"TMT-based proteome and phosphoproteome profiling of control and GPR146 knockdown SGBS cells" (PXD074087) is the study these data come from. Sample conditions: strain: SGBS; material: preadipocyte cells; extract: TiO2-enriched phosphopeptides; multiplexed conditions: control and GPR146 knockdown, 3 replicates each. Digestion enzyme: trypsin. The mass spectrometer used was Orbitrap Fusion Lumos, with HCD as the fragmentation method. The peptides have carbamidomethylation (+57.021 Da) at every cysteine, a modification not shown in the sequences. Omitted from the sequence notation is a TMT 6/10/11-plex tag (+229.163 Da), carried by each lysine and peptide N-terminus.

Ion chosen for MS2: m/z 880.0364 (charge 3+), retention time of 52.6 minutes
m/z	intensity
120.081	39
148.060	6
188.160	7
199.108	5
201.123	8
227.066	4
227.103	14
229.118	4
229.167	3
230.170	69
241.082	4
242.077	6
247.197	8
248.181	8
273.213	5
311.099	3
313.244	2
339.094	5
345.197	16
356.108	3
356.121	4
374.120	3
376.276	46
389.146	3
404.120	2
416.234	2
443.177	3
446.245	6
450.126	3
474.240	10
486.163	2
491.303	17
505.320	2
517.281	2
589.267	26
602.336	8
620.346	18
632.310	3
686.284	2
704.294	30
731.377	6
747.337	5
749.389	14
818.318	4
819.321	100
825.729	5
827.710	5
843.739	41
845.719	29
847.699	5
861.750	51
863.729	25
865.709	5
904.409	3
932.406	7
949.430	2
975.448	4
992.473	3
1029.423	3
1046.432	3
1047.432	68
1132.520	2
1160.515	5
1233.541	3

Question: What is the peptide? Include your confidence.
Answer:
#1 DEDDDIDLFGS[+79.9663]DNEEEDK	high

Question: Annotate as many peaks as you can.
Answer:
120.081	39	immonium F
148.060	6	?
188.160	7	?
199.108	5	?
201.123	8	int. DI-CO
227.066	4	?
227.103	14	?
229.118	4	int. DI
229.167	3	?
230.170	69	intact tag
241.082	4	?
242.077	6	?
247.197	8	?
248.181	8	?
273.213	5	?
311.099	3	?
313.244	2	?
339.094	5	?
345.197	16	b1
356.108	3	int. EED-H2O
356.121	4	?
374.120	3	int. EED
376.276	46	y1
389.146	3	?
404.120	2	?
416.234	2	?
443.177	3	?
446.245	6	a2
450.126	3	?
474.240	10	b2
486.163	2	?
491.303	17	y2
505.320	2	?
517.281	2	?
589.267	26	b3
602.336	8	y3-H2O
620.346	18	y3
632.310	3	?
686.284	2	b4-H2O
704.294	30	b4
731.377	6	y4-H2O
747.337	5	?
749.389	14	y4
818.318	4	?
819.321	100	b5
825.729	5	?
827.710	5	?
843.739	41	?
845.719	29	?
847.699	5	?
861.750	51	?
863.729	25	?
865.709	5	?
904.409	3	a6
932.406	7	b6
949.430	2	?
975.448	4	y6-NH3
992.473	3	y6
1029.423	3	b7-H2O
1046.432	3	?
1047.432	68	b7
1132.520	2	a8
1160.515	5	b8
1233.541	3	y9-H3PO4

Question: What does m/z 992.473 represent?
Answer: The ion observed at m/z 992.473 is y6. It represents the last 6 residues (NEEEDK), charge 1+.